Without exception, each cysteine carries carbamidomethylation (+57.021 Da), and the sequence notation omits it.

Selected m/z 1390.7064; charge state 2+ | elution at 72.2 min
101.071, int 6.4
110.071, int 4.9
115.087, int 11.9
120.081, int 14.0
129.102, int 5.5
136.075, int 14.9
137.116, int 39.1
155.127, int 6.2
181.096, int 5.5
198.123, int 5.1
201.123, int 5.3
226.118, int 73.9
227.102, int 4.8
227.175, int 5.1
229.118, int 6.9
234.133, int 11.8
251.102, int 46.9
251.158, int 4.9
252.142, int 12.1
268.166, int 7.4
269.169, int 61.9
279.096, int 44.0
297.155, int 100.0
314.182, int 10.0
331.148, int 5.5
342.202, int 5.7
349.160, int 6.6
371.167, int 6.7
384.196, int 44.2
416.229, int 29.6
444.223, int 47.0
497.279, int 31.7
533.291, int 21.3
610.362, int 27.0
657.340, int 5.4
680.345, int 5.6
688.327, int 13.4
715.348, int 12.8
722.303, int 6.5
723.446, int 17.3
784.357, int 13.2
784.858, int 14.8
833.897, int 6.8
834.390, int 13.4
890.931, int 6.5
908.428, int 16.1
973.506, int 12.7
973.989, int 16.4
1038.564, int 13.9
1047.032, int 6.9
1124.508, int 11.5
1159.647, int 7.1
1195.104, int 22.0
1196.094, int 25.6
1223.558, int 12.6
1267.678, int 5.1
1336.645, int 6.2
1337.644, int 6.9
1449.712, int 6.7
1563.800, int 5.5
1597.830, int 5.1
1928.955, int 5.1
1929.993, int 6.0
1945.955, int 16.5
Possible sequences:
1) DYIPQAFPGGHSMILDSEVLLIDNK[Label:13C(6)15N(2)] | fairly confident, 90%
Mods: a heavy SILAC label on K25
Chemical formula: C119[13C]6H194N28[15N]2O39S
Backbone bonds with an ion: 10 of 24
Taxon: Homo sapiens
Observed mass: 2779.398 Da
Stretches of unproven order: D1-Y2, P4-A6, P8-V19
Marked peaks: immonium Q 101.071, immonium H 110.071, immonium F 120.081, immonium Y 136.075, y1-H2O 137.116, y1 155.127, a2 251.102, y2-H2O 251.158, y2-NH3 252.142, y2 269.169, b2 279.096, internal PQA 297.155, internal ILD 342.202, internal PGGH 349.160, y3 384.196, internal PQAF 444.223, y4 497.279, y5 610.362, b6 688.327, y6 723.446, y18^2 973.506, y19^2 1047.032, y22^2 1195.104

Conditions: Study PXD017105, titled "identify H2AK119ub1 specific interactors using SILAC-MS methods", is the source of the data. The analysed material came from Homo sapiens. Conditions of this sample: strain: HEK293T; material: nuclear extract pull-down; extract: mononucleosome pull-down, in-gel digest; bait: H2AK119ub1 mononucleosome and unmodified H2A mononucleosome mixed. For digestion, trypsin was used. Measured on Q Exactive (HCD).